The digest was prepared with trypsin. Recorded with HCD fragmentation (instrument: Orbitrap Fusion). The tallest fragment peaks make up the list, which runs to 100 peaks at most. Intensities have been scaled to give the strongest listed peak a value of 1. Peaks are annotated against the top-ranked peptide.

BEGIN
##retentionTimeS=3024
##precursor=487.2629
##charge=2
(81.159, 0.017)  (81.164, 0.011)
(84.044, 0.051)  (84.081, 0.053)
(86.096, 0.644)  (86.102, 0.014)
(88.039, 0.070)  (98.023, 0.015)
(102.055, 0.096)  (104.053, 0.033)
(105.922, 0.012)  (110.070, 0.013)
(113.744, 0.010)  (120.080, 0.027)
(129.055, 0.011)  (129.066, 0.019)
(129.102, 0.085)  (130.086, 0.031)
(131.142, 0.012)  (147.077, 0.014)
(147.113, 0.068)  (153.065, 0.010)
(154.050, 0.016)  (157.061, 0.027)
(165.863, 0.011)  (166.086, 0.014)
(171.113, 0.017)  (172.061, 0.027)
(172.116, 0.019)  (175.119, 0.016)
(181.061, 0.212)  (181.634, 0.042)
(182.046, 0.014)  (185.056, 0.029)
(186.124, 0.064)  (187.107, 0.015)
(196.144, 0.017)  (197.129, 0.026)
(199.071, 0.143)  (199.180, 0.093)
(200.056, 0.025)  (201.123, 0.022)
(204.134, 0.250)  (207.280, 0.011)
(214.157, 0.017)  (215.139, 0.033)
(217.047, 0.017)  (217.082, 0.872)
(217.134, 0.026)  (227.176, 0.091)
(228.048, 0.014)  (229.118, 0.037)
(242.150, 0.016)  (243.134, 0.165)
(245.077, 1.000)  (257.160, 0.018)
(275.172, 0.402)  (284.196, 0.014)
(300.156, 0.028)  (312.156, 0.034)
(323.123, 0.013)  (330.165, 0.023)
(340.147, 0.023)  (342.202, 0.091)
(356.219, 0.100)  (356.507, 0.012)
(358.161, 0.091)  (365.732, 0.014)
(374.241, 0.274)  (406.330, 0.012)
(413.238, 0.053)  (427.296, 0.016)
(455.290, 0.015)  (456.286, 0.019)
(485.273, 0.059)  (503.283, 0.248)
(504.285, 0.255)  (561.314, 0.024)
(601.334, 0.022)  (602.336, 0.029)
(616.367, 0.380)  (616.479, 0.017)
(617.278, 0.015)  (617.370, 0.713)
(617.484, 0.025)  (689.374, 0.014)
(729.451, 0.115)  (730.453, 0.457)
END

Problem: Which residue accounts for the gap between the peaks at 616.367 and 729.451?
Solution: Between the peaks lies a gap of 113.084, matching leucine or isoleucine (L/I), for which the residue mass is 113.084.

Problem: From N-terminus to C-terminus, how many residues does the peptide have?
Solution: Residue count: 9.

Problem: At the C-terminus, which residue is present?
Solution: Lysine [K].

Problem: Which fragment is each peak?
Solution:
- y1+, 147.113
- y2+, 204.134
- y3+, 275.172
- y4+, 374.241
- y5+, 503.283
- y6+, 616.367
- y7+, 729.451
- b2+, 245.077
- b3+, 358.161
- y1-H2O+, 129.102
- y1-NH3+, 130.086
- y2-H2O+, 186.124
- y2-NH3+, 187.107
- y3-H2O+, 257.160
- y5-H2O+, 485.273
- b3-H2O+, 340.147
- a1+, 88.039
- a2+, 217.082
- a3+, 330.165
- int AG, 129.066
- int VA, 171.113
- int IL-CO, 199.180
- int EV-CO, 201.123
- int EI-CO, 215.139
- int IL, 227.176
- int EV, 229.118
- int EI, 243.134
- int EVA, 300.156
- int LEV, 342.202
- int EIL, 356.219
- int LEVA, 413.238
- int ILEV, 455.290
- imm E-H2O, 84.044
- imm K-NH3, 84.081
- imm L/I, 86.096
- imm E, 102.055

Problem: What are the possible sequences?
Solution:
#1 DEILEVAGK - very strong

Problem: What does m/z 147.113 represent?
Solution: That peak, m/z 147.113, is y1+: the last residue (K), charge 1+.

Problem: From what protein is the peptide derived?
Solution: Magnesium-chelatase subunit ChlD, chloroplastic (CHLD, Q9SJE1), residues 693 to 701; number of other genes with the same peptide: 2.

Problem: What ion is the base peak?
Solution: m/z 245.077 is labelled b2+, which refers to the first 2 residues (DE), charge 1+.

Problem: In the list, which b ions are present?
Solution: b2 and b3.